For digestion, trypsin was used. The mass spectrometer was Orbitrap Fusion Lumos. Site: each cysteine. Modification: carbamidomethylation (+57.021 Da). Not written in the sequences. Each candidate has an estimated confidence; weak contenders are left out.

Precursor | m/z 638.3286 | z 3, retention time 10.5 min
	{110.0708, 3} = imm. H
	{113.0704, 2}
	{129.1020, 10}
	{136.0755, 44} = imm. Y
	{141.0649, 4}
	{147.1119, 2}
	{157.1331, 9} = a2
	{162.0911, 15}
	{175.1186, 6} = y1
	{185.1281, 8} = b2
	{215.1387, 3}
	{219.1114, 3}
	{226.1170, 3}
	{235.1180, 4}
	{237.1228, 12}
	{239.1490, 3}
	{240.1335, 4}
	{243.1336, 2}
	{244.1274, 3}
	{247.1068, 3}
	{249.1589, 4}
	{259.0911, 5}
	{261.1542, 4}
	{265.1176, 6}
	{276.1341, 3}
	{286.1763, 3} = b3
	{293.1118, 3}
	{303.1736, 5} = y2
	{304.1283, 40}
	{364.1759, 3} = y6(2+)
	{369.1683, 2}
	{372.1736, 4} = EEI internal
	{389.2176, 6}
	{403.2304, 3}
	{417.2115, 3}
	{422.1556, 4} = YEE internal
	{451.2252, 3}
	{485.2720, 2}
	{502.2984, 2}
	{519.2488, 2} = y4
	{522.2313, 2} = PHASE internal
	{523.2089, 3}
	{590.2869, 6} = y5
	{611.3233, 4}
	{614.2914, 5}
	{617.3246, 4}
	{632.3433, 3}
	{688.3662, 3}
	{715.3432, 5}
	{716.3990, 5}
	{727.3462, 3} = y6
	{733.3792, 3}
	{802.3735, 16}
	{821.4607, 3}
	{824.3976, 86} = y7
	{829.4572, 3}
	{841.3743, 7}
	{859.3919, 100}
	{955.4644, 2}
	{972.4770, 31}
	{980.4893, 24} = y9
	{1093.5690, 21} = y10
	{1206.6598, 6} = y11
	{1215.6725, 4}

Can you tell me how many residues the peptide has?
17 residues long.

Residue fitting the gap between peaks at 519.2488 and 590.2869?
A difference of 71.0381 is observed; it matches alanine (A), residue mass 71.0371.

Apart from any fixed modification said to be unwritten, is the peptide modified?
Nope.

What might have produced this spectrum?
LATYEEILGVPHASEQR (prob. 99%)

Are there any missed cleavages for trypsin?
Missed sites: 0.